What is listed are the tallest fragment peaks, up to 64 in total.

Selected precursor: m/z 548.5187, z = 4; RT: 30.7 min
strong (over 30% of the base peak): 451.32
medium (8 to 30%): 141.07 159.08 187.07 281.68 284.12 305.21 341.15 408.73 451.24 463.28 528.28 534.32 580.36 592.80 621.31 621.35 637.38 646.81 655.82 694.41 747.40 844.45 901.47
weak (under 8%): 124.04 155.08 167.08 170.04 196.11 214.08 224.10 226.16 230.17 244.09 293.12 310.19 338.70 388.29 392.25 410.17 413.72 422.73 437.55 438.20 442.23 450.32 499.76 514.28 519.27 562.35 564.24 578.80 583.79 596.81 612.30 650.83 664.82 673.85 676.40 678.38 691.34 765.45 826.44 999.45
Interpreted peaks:
mz,ion
451.32,y1 +K[+304.2071]
226.16,y1^2
580.36,y2 +E
637.38,y3 +G
694.41,y4 +G
765.45,y5 +A
596.81,y10^2
673.85,y12^2 +PG
392.25,b1 +[+304.2071]-S
463.28,b2 +A
534.32,b3 +A
621.35,b4 +S
678.38,b5 +G
999.45,b8 +S[+79.9663]PG
562.35,y2-H2O
281.68,y2-H2O^2
310.19,y3-H2O^2
676.40,y4-H2O
338.70,y4-H2O^2
747.40,b6-H3PO4
844.45,b7-H3PO4
901.47,b8-H3PO4
141.07,int AS-H2O
155.08,int PG
159.08,int AS
187.07,int GE
244.09,int GEG
284.12,int PGE
341.15,int GPGE
438.20,int PGPGE
305.21,whole tag
Top hit: [+304.2071]-SAASGS[+79.9663]PGPGEGSAGGEK[+304.2071] - confident, 99%
Modifications: a TMTpro tag on the N-terminus, phosphorylation on S6 and a TMTpro tag on K18 | Mass error: +0.3 ppm | Explained intensity: 68% | Protein match: Transcription intermediary factor 1-beta (TRIM28, Q13263) | Location: 14-31 | Termini: one end was not made by the enzyme | Order not shown by the fragments: P7-G8, P9-S13

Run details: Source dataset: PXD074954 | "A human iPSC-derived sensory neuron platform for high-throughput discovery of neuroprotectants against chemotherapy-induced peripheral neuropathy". Sample source (organism): Homo sapiens. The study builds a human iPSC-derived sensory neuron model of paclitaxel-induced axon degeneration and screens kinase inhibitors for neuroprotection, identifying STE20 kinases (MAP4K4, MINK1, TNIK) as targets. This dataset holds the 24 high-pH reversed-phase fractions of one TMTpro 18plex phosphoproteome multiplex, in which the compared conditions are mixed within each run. Conditions of this sample: run type: fraction series; extract: Fe-NTA phosphopeptide enrichment; fraction: 11. Digested with trypsin. Acquisition: HCD on Orbitrap Ascend.